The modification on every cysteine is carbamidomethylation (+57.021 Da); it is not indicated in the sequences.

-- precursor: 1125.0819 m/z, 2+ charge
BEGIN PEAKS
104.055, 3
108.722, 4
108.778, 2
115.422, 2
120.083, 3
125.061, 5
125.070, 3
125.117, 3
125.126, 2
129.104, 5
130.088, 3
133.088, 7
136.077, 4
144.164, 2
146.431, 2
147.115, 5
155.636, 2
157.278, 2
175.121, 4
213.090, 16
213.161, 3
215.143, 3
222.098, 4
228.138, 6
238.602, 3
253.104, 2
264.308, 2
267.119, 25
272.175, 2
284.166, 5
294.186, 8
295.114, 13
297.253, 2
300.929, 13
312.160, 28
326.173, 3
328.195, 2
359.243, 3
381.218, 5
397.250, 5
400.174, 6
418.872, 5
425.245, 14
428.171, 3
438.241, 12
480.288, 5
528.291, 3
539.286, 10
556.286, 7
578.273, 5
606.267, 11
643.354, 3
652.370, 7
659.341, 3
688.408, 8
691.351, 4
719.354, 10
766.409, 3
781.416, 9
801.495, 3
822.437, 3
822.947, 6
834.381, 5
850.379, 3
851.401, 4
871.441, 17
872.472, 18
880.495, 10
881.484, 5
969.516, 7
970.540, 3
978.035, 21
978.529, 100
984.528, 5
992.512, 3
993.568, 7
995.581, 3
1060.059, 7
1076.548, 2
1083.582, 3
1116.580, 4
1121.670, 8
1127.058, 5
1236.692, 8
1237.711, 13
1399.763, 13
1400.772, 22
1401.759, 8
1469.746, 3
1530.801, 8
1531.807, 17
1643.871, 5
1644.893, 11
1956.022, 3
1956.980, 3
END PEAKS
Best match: MYPDVLMYDKLVELTGSFK (prob. 0.99)
Matched intensity: 40%; Bond coverage: 15 of 18; Observed mass: 2248.149 Da
Peak labels:
104.055 → Imm-M
120.083 → Imm-F
129.104 → y1-H2O
130.088 → y1-NH3
136.077 → Imm-Y
147.115 → y1
267.119 → a2
294.186 → y2
295.114 → b2
312.160 → int. PDV
381.218 → y3
425.245 → int. PDVL
438.241 → y4
539.286 → y5
556.286 → int. PDVLM
578.273 → a5
606.267 → b5
652.370 → y6
691.351 → a6
719.354 → b6
781.416 → y7
822.437 → y14(2+)
850.379 → b7
880.495 → y8
969.516 → y17-NH3(2+)
978.035 → y17(2+)
993.568 → y9
1116.580 → parent-NH3(2+)
1121.670 → y10
1236.692 → y11
1399.763 → y12
1530.801 → y13
1643.871 → y14

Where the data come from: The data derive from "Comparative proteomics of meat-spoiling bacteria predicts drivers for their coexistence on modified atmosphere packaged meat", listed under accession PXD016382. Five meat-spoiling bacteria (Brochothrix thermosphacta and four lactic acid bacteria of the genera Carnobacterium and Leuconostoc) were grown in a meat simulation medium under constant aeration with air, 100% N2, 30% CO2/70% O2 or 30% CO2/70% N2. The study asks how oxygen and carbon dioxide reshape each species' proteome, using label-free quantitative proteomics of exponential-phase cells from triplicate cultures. Enzymatic digestion was performed using trypsin. Tandem mass spectra were obtained on Q Exactive HF-X by means of HCD fragmentation.